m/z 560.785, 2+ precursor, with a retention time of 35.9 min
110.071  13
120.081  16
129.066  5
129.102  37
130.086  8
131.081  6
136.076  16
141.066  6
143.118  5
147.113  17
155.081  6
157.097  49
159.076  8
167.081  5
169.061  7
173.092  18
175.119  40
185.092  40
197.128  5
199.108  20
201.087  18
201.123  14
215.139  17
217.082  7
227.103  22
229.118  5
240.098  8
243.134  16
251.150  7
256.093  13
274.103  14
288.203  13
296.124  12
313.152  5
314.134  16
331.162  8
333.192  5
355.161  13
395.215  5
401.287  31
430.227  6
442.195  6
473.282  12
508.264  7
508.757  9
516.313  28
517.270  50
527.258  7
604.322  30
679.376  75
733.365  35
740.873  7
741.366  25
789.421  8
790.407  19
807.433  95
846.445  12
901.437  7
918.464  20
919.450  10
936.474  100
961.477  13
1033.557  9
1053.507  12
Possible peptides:
* SPEQYDLIR [99%]
Modified residues: none; Calculated monoisotopic mass: 1119.5560 Da; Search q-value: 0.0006; Observed mass: 1119.555 Da; Order taken from the database: none
Interpreted peaks:
175.12	y1
288.20	y2
401.29	y3
516.31	y4
679.38	y5
807.43	y6
936.47	y7
517.27	y8++
185.09	b2
314.13	b3
442.20	b4
789.42	y6-H2O
790.41	y6-NH3
395.22	y6-H2O++
918.46	y7-H2O
919.45	y7-NH3
508.26	y8-H2O++
508.76	y8-NH3++
167.08	b2-H2O
296.12	b3-H2O
157.10	a2
199.11	internal PE-CO
201.12	internal DL-CO
227.10	internal PE
229.12	internal DL
355.16	internal PEQ
136.08	imm. Y

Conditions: Experimental condition: organism: Dichocoenia stokesii; material: coral nubbin (tissue with skeleton). Proteolytic enzyme: trypsin. The data come from Orbitrap Fusion Lumos.